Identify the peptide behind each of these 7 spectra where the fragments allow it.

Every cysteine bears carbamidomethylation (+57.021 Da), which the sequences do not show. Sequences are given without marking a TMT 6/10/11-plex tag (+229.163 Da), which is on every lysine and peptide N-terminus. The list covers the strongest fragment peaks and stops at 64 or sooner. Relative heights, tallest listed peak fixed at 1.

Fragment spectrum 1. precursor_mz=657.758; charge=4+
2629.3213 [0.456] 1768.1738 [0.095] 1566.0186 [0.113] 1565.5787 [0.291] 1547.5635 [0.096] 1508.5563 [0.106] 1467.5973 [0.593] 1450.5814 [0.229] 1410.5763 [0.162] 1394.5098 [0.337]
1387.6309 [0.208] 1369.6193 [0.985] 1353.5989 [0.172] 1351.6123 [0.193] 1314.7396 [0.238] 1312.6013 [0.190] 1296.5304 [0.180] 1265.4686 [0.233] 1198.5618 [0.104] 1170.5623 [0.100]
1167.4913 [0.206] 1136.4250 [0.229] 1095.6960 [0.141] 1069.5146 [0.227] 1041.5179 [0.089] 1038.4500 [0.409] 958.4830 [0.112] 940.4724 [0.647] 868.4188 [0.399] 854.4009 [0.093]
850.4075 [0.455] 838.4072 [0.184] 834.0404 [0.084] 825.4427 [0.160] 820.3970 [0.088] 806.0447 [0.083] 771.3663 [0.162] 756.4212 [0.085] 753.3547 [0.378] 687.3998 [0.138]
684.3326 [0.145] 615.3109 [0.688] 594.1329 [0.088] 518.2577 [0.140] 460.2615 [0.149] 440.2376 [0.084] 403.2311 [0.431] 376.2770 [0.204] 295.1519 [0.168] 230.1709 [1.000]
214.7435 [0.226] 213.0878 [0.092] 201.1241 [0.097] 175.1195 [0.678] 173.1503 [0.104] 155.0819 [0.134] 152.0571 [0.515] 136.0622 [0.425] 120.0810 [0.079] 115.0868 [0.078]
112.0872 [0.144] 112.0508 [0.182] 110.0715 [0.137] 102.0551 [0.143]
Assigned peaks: 175.1195 (y1), 403.2311 (y3), 518.2577 (y4), 615.3109 (y5), 460.2615 (b2), 687.3998 (b4), 854.4009 (b5), 1136.4250 (b7), 1265.4686 (b8), 1394.5098 (b9), 1508.5563 (b10), 1565.5787 (b11), 684.3326 (y6-H3PO4), 771.3663 (y7-H3PO4), 868.4188 (y8-H3PO4), 756.4212 (b5-H3PO4), 1038.4500 (b7-H3PO4), 1167.4913 (b8-H3PO4), 1296.5304 (b9-H3PO4), 1410.5763 (b10-H3PO4), 1467.5973 (b11-H3PO4), 1547.5635 (b11-H2O), 102.0551 (Imm-E), 112.0872 (Imm-R-NH3), 230.1709 (tag ion)
Assignment: TEARS(+79.97)S(+79.97)DEENGPPSS(+79.97)PDLDR
Confidence: strong
Protein's organism: Homo sapiens | Neutral mass: 2627.003 Da

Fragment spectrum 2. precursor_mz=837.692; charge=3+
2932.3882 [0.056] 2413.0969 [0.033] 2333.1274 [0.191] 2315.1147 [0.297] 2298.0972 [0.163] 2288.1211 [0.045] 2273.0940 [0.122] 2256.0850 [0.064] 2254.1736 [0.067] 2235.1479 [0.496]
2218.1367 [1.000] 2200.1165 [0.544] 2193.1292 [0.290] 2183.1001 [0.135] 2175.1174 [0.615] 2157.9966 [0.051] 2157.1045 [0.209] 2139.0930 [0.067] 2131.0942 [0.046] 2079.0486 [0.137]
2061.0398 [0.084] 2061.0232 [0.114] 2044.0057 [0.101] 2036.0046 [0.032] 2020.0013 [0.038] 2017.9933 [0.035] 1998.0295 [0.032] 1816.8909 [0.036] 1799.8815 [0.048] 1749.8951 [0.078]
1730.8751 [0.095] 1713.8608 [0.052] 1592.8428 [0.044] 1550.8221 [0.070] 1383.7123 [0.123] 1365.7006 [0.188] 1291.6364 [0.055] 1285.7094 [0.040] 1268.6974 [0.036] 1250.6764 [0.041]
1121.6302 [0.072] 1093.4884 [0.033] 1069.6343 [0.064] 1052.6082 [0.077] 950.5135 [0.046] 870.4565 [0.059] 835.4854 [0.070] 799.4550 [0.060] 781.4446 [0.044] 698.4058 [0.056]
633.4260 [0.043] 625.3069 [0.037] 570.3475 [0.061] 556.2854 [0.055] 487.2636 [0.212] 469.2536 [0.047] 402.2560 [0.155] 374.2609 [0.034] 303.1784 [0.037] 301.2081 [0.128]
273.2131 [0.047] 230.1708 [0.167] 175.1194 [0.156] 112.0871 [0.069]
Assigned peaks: 175.1194 (y1), 303.1784 (y2), 487.2636 (y4), 301.2081 (b1), 402.2560 (b2), 570.3475 (b4), 698.4058 (b5), 799.4550 (b6), 1052.6082 (b8), 469.2536 (y4-H2O), 556.2854 (y5-H3PO4), 781.4446 (b6-H2O), 1121.6302 (b9-H3PO4), 1250.6764 (b10-H3PO4), 1365.7006 (b11-H3PO4), 1592.8428 (b13-H3PO4), 273.2131 (a1), 374.2609 (a2), 112.0871 (Imm-R-NH3), 230.1708 (tag ion)
Assignment: ATPAQTPRS(+79.97)EDARS(+79.97)S(+79.97)PSQR
Confidence: strong
Protein's organism: Homo sapiens | Neutral mass: 2510.054 Da

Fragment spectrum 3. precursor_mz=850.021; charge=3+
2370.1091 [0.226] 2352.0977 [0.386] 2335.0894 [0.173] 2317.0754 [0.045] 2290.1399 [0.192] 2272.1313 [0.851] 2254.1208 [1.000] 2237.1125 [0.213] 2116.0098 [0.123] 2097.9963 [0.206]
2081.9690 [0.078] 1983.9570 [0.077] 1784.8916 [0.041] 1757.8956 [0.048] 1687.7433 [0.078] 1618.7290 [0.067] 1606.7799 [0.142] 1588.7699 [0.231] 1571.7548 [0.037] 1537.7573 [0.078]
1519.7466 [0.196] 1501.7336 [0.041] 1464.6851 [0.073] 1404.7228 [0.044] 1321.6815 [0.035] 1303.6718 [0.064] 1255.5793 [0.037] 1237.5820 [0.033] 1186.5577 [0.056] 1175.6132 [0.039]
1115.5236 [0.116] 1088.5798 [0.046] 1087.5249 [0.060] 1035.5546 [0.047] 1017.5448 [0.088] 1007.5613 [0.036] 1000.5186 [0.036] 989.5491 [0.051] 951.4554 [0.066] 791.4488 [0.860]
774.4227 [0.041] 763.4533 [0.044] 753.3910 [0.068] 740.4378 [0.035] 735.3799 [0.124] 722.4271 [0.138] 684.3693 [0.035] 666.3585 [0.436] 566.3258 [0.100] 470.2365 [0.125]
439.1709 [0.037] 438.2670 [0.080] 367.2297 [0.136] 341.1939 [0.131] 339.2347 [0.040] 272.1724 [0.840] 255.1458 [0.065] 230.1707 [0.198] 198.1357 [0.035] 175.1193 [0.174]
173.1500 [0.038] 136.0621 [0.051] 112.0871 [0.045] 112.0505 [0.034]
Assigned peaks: 175.1193 (y1), 272.1724 (y2), 439.1709 (y3), 367.2297 (b1), 438.2670 (b2), 566.3258 (b3), 722.4271 (b4), 1115.5236 (b7), 1186.5577 (b8), 255.1458 (y2-NH3), 341.1939 (y3-H3PO4), 470.2365 (y4-H3PO4), 666.3585 (y6-H3PO4), 791.4488 (b5-H3PO4), 1017.5448 (b7-H3PO4), 1088.5798 (b8-H3PO4), 1175.6132 (b9-H3PO4), 1255.5793 (b9-H2O), 1303.6718 (b10-H3PO4), 1404.7228 (b11-H3PO4), 1519.7466 (b12-H3PO4), 339.2347 (a1), 1087.5249 (a7), 112.0871 (Imm-R-NH3), 230.1707 (tag ion)
Assignment: HAQRS(+79.97)PEASQTDS(+79.97)PVES(+79.97)PR
Confidence: weak
Other candidates: HAQRS(+79.97)PEASQT(+79.97)DSPVES(+79.97)PR (very weak)
Same sequence; the site is what is uncertain.
Protein's organism: Homo sapiens | Neutral mass: 2547.041 Da

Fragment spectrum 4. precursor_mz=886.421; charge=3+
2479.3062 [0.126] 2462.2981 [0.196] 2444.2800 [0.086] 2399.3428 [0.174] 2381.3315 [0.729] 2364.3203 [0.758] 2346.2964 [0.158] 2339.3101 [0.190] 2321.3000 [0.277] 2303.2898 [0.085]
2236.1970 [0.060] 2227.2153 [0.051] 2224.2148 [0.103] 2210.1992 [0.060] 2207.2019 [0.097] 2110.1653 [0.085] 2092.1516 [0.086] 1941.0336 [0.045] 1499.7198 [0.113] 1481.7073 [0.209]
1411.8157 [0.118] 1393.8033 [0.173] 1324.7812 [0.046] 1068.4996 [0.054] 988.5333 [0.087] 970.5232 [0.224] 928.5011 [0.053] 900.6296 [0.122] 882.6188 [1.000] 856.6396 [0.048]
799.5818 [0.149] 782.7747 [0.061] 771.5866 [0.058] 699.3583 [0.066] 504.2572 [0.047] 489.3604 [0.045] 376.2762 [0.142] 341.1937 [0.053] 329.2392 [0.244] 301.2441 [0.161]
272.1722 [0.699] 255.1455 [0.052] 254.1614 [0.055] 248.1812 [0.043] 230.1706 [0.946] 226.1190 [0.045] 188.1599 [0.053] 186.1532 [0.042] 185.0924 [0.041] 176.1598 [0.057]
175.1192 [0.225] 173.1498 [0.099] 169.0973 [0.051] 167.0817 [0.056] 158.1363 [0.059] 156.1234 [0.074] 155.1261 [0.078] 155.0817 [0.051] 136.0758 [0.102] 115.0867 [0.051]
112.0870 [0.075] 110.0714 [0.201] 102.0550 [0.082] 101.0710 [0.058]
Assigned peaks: 175.1192 (y1), 272.1722 (y2), 1068.4996 (y9), 329.2392 (b1), 799.5818 (b3), 254.1614 (y2-H2O), 255.1455 (y2-NH3), 341.1937 (y3-H3PO4), 504.2572 (y4-H3PO4), 970.5232 (y9-H3PO4), 882.6188 (b4-H3PO4), 1324.7812 (b8-H3PO4), 301.2441 (a1), 771.5866 (a3), 101.0710 (Imm-Q), 112.0870 (Imm-R-NH3), 136.0758 (Imm-Y), 230.1706 (tag ion)
Assignment: VLKT(+79.97)PGCQS(+79.97)PGVGRYS(+79.97)PR
Confidence: strong
Protein's organism: Homo sapiens | Neutral mass: 2656.241 Da

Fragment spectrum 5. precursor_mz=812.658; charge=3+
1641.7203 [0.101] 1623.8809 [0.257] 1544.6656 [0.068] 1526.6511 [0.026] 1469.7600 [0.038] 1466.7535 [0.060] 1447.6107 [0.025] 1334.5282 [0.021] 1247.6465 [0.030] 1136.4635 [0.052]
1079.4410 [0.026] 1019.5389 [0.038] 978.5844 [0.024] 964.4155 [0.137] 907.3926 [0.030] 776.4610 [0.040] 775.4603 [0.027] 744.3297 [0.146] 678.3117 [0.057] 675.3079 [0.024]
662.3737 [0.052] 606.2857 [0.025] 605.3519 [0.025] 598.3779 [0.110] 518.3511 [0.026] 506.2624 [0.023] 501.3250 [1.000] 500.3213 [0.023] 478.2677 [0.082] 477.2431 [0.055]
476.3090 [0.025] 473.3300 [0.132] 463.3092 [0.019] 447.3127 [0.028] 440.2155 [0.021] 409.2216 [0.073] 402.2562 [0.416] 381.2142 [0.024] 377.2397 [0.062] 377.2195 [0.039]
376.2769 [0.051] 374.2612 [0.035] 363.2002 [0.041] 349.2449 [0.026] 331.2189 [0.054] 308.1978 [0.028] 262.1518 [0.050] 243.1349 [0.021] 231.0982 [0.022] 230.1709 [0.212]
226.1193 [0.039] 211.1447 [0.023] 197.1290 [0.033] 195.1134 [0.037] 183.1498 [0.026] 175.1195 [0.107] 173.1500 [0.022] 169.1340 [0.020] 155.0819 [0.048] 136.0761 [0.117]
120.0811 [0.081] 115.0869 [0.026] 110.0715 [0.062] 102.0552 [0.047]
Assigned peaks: 175.1195 (y1), 262.1518 (y2), 363.2002 (y3), 477.2431 (y4), 606.2857 (y5), 331.2189 (b1), 402.2562 (b2), 501.3250 (b3), 598.3779 (b4), 675.3079 (y6-H3PO4), 374.2612 (a2), 473.3300 (a3), 169.1340 (internal VP-CO), 183.1498 (internal PL-CO), 195.1134 (internal PP), 197.1290 (internal VP), 211.1447 (internal PL), 308.1978 (internal PPL), 102.0552 (Imm-E), 136.0761 (Imm-Y), 230.1709 (tag ion)
Assignment: TAVPPLS(+79.97)EGDGYS(+79.97)S(+79.97)ENTSR
Confidence: very weak
Other candidates: TAVPPLS(+79.97)EGDGY(+79.97)SS(+79.97)ENTSR (very weak); TAVPPLSEGDGY(+79.97)S(+79.97)S(+79.97)ENTSR (very weak); TAVPPLS(+79.97)EGDGY(+79.97)S(+79.97)SENTSR (very weak)
Same sequence; the site is what is uncertain.
Protein's organism: Homo sapiens | Neutral mass: 2434.952 Da

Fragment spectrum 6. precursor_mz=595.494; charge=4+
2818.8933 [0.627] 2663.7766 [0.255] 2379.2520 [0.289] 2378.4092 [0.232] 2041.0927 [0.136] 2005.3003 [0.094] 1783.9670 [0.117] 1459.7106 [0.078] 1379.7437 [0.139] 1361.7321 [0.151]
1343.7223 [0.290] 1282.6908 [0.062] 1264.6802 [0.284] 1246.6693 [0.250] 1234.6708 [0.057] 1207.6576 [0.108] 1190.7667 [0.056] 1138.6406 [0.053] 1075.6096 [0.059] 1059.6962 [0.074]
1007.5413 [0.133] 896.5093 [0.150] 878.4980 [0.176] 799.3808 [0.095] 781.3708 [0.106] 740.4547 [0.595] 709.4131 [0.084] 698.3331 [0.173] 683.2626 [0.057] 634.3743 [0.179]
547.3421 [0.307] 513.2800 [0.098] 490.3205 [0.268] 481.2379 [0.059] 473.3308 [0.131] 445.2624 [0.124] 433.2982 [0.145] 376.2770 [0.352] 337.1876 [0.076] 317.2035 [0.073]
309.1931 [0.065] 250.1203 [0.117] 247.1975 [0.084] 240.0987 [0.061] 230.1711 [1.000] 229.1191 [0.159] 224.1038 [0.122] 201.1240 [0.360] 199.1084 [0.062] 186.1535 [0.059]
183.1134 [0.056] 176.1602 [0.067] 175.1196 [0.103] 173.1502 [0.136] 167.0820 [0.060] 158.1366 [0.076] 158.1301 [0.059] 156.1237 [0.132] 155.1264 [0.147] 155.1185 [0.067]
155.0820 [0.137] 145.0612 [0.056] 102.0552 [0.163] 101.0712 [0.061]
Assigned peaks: 376.2770 (y1), 433.2982 (y2), 490.3205 (y3), 547.3421 (y4), 634.3743 (y5), 317.2035 (b1), 445.2624 (b2), 101.0712 (Imm-Q), 102.0552 (Imm-E), 230.1711 (tag ion)
Assignment: SQS(+79.97)S(+79.97)DTEQQS(+79.97)PTSGGGK
Confidence: very weak
Other candidates: SQS(+79.97)SDT(+79.97)EQQS(+79.97)PTSGGGK (very weak); SQSS(+79.97)DT(+79.97)EQQS(+79.97)PTSGGGK (very weak); SQS(+79.97)S(+79.97)DT(+79.97)EQQSPTSGGGK (very weak)
Same sequence; the site is what is uncertain.
Neutral mass: 2377.947 Da

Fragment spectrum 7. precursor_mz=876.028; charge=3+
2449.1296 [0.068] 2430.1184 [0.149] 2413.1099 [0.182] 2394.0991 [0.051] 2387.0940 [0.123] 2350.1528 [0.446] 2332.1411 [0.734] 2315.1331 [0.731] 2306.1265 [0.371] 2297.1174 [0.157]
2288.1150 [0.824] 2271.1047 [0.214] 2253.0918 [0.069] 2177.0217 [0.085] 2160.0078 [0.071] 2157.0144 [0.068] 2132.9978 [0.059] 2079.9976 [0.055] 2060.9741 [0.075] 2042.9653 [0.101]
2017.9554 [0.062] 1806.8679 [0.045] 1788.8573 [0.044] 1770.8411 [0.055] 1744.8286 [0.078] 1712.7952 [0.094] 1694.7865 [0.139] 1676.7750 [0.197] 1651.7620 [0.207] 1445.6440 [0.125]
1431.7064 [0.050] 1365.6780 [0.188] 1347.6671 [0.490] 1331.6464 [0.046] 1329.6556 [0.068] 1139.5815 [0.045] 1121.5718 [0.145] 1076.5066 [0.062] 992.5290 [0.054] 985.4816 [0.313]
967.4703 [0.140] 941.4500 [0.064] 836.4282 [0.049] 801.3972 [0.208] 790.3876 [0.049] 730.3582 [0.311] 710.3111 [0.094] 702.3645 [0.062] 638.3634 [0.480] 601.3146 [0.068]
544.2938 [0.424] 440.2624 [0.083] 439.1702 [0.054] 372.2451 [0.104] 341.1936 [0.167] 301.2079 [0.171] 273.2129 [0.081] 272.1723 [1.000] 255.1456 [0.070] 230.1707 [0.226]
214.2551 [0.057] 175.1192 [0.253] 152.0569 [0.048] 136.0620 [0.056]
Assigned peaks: 175.1192 (y1), 272.1723 (y2), 439.1702 (y3), 301.2079 (b1), 372.2451 (b2), 544.2938 (b4), 601.3146 (b5), 730.3582 (b6), 801.3972 (b7), 255.1456 (y2-NH3), 341.1936 (y3-H3PO4), 440.2624 (y4-H3PO4), 638.3634 (y6-H3PO4), 1445.6440 (y12-H3PO4), 985.4816 (b9-H3PO4), 273.2129 (a1), 702.3645 (a6), 230.1707 (tag ion)
Assignment: AAGDGEATT(+79.97)PEERES(+79.97)PTVS(+79.97)PR
Confidence: moderate
Other candidates: AAGDGEAT(+79.97)TPEERES(+79.97)PTVS(+79.97)PR (very weak); AAGDGEAT(+79.97)T(+79.97)PEERESPTVS(+79.97)PR (very weak)
Same sequence; the site is what is uncertain.
Protein's organism: Homo sapiens | Neutral mass: 2625.062 Da

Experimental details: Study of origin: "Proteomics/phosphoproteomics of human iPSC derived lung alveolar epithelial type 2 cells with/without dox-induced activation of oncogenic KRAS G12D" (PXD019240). Sample source (organism): Homo sapiens. Proteolysis: trypsin. MS/MS acquired on Q Exactive HF-X. The software merged each recognised isotope cluster into one peak at charge 1.